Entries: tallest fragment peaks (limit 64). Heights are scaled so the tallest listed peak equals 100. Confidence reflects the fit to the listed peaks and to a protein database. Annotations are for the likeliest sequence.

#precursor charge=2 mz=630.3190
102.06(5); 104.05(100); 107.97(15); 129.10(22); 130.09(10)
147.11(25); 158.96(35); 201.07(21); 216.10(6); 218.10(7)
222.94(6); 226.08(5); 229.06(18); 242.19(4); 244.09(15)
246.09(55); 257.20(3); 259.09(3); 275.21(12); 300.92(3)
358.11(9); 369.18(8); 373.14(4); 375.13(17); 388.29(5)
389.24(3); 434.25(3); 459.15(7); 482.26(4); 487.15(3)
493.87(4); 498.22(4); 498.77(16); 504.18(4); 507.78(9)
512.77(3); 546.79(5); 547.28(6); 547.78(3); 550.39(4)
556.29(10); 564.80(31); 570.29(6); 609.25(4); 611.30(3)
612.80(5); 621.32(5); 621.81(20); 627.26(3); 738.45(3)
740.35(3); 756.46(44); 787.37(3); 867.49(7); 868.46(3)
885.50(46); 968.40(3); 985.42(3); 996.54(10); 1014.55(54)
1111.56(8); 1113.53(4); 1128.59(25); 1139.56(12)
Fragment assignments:
immonium M 104.05
b2 246.09
y8 1014.55
y7 885.50
y6 756.46
y9^2 564.80
y1 147.11
y9 1128.59
y1-H2O 129.10
precursor-NH3^2 621.81
b2-NH3 229.06
b3 375.13
y8-H2O^2 498.77
int(NE) 244.09
y2 275.21
y9-NH3^2 556.29
y8-H2O 996.54
y1-NH3 130.09
y8^2 507.78
b3-NH3 358.11
int(KEE(-h2o)) 369.18
y9-NH3 1111.56
y7-H2O 867.49
a2 218.10
int(NE-CO) 216.10
immonium E 102.06
precursor-H2O^2 621.32
y3 388.29
int(NE-H2O) 226.08
b4 504.18
int(LK) 242.19
int(NEE) 373.14
int(KEE(-h2o)L) 482.26
int(EKEE(-h2o)) 498.22
b9 1113.53
b4-NH3 487.15
b8 985.42
y7-H2O^2 434.25
y6-H2O 738.45
int(EE) 259.09
y2-H2O 257.20
b8-NH3 968.40
Peptide call: MNEEKEE(-h2o)LKK 45%; MNEEKE(-h2o)ELKK 45%
The fragments leave the site open.
Taxon: Homo sapiens

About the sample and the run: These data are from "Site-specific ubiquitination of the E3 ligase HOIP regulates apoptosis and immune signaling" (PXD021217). This sample is of Homo sapiens origin. The sample: strain: HEK293T; material: cells; extract: GST-linear TUBE pulldown, in-gel tryptic digest. Protein cleavage by trypsin. The instrument was Q Exactive, and the fragmentation method was HCD.